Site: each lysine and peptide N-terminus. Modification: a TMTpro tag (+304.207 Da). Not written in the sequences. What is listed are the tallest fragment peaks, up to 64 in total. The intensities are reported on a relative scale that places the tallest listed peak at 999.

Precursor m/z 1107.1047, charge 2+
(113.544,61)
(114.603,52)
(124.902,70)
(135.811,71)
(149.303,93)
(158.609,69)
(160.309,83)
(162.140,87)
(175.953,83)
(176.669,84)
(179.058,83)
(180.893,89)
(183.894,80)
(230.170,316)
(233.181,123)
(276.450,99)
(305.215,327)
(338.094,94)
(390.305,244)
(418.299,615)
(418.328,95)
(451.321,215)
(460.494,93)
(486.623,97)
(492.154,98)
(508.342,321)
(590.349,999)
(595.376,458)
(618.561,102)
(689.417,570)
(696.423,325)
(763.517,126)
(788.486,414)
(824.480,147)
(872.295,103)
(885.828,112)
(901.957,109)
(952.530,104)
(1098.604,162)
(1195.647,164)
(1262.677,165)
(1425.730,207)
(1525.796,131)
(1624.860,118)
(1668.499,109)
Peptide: IGDVVGSSGANQQTSGK
Assignment confidence: 0.99
Alternative assignments: nothing close
Calculated mass: 2212.1945 Da
Cleavages seen: 9 of 16
Protein match: Phospholipase A-2-activating protein (Plaa, P27612)
Protein positions: 377-393
Taxon: Mus musculus
Order not fixed by the main ion series: G2-D3, G6-Q12
Assignments: 590.349 (b3), 418.299 (b1), 689.417 (b4), 595.376 (y3), 788.486 (b5), 305.215 (intact tag), 696.423 (y4), 508.342 (y2), 390.305 (a1), 451.321 (y1), 1425.730 (y12), 824.480 (y5)

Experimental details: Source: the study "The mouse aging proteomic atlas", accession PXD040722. The sample under study is from Mus musculus. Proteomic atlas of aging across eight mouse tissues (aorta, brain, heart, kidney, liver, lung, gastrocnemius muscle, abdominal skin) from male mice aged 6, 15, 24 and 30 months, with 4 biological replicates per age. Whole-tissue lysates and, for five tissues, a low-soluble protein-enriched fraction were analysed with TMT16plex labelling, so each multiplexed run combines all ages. Sample conditions: strain: C57BL/6J; genotype: wild type; mixed in run: ages 6, 15, 24 and 30 months. Peptides were generated by digestion with trypsin. Instrument of acquisition: Orbitrap Fusion Lumos.